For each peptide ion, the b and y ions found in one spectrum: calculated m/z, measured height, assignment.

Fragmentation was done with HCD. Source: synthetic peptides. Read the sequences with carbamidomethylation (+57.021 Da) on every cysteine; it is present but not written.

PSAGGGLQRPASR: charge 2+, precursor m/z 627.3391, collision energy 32
175.119: 875 = y(1)
185.092: 538 = b(2)
430.241: 1000 = y(4)
499.778: 205 = y(10)++
535.297: 373 = y(11)++
578.813: 375 = y(12)++
824.437: 665 = b(9)
1069.586: 243 = y(11)
1079.559: 287 = b(12)

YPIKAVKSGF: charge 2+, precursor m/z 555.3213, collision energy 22
166.086: 575 = y(1)
223.108: 252 = y(2)
261.123: 269 = b(2)
310.140: 159 = y(3)
374.207: 245 = b(3)
425.263: 215 = y(8)++
438.235: 142 = y(4)
444.271: 125 = b(8)++
472.782: 175 = b(9)++
473.790: 1000 = y(9)++
502.302: 187 = b(4)
537.303: 111 = y(5)
573.340: 110 = b(5)
608.340: 428 = y(6)
672.408: 103 = b(6)
736.435: 491 = y(7)
800.503: 136 = b(7)
849.519: 308 = y(8)
946.572: 74 = y(9)

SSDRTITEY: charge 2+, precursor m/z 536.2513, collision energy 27
175.071: 42 = b(2)
182.081: 644 = y(1)
274.127: 9 = b(5)++
311.124: 66 = y(2)
330.669: 11 = b(6)++
381.193: 46 = b(7)++
412.171: 68 = y(3)
445.714: 48 = b(8)++
446.199: 52 = b(4)
547.247: 87 = b(5)
660.331: 473 = b(6)
761.379: 503 = b(7)
782.404: 15 = y(6)
890.421: 1000 = b(8)
897.431: 93 = y(7)
984.463: 16 = y(8)

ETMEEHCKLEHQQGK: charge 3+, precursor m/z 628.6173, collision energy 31
147.113: 66 = y(1)
204.134: 139 = y(2)
231.098: 159 = b(2)
299.159: 129 = y(5)++
332.193: 63 = y(3)
420.222: 59 = y(7)++
460.251: 45 = y(4)
484.270: 72 = y(8)++
564.285: 321 = y(9)++
597.310: 308 = y(5)
632.814: 452 = y(10)++
697.336: 429 = y(11)++
712.800: 59 = b(11)++
726.353: 160 = y(6)
761.857: 561 = y(12)++
827.377: 1000 = y(13)++
839.437: 72 = y(7)
869.370: 220 = b(14)++

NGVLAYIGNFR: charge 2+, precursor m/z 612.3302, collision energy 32
136.074: 23 = immonium Y
172.072: 442 = b(2)
175.119: 38 = y(1)
271.140: 843 = b(3)
322.187: 21 = y(2)
384.224: 71 = b(4)
385.203: 8 = y(6)++
436.230: 33 = y(3)
455.261: 32 = b(5)
493.252: 281 = y(4)
606.336: 274 = y(5)
618.325: 15 = b(6)
769.399: 516 = y(6)
840.436: 672 = y(7)
953.520: 1000 = y(8)
1052.589: 29 = y(9)
1109.610: 6 = y(10)

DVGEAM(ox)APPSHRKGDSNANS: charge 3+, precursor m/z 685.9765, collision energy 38
106.050: 72 = y(1)
215.103: 564 = b(2)
220.093: 82 = y(2)
272.124: 268 = b(3)
401.167: 66 = b(4)
472.204: 39 = b(5)
492.205: 23 = y(5)
543.258: 23 = y(10)++
635.300: 142 = y(12)++
683.827: 1000 = y(13)++
719.345: 222 = y(14)++
792.348: 33 = y(8)
792.863: 91 = y(15)++
828.381: 195 = y(16)++
892.903: 20 = y(17)++
921.413: 205 = y(18)++
948.449: 39 = y(9)
1085.508: 42 = y(10)
1172.540: 26 = y(11)
1269.593: 138 = y(12)
1366.646: 150 = y(13)

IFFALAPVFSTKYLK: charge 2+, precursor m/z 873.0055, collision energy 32
147.113: 63 = y(1)
260.197: 33 = y(2)
261.160: 505 = b(2)
408.228: 325 = b(3)
423.260: 41 = y(3)
479.265: 372 = b(4)
541.816: 111 = y(9)++
551.355: 44 = y(4)
577.334: 48 = y(10)++
592.349: 70 = b(5)
633.876: 14 = y(11)++
652.403: 48 = y(5)
663.386: 55 = b(6)
669.395: 29 = y(12)++
739.435: 89 = y(6)
742.929: 34 = y(13)++
760.439: 7 = b(7)
816.463: 9 = y(14)++
886.503: 121 = y(7)
985.572: 42 = y(8)
1082.625: 1000 = y(9)
1153.662: 445 = y(10)
1266.746: 175 = y(11)
1337.783: 123 = y(12)
1484.851: 100 = y(13)